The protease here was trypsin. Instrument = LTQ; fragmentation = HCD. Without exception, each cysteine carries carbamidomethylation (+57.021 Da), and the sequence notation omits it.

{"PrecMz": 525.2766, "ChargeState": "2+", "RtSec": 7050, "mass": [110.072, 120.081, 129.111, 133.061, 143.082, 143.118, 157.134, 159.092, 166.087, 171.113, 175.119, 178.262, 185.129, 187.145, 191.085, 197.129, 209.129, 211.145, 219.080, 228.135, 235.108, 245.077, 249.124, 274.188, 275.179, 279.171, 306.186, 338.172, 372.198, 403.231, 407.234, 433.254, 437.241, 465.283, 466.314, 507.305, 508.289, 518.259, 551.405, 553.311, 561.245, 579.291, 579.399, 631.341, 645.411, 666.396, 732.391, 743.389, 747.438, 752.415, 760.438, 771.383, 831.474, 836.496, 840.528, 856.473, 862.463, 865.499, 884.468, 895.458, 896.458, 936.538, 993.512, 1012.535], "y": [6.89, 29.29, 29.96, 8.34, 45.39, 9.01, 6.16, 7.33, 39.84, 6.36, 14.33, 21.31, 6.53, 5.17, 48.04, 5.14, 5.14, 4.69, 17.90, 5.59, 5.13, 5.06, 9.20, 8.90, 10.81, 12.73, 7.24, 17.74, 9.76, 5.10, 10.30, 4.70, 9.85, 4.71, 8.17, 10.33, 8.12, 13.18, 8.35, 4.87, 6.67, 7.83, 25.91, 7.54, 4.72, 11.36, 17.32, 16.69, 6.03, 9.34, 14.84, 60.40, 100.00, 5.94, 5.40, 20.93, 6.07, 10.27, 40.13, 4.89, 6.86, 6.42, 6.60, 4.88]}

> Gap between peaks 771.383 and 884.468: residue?
Gap 113.085: leucine or isoleucine (L/I), residue mass 113.084.

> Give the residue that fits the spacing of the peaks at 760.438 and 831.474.
A residue mass of 71.037, that of alanine (A), matches the observed gap of 71.036.

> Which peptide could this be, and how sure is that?
1) SMADRPIIF: 0.99

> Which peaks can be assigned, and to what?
{"120.08": "immonium F", "166.09": "y1", "191.09": "a2", "211.15": "int. PI", "219.08": "b2", "279.17": "y2", "407.23": "y7-H2O 2+", "561.25": "b5", "645.41": "y5", "743.39": "a7", "760.44": "y6", "771.38": "b7", "831.47": "y7", "856.47": "a8", "884.47": "b8"}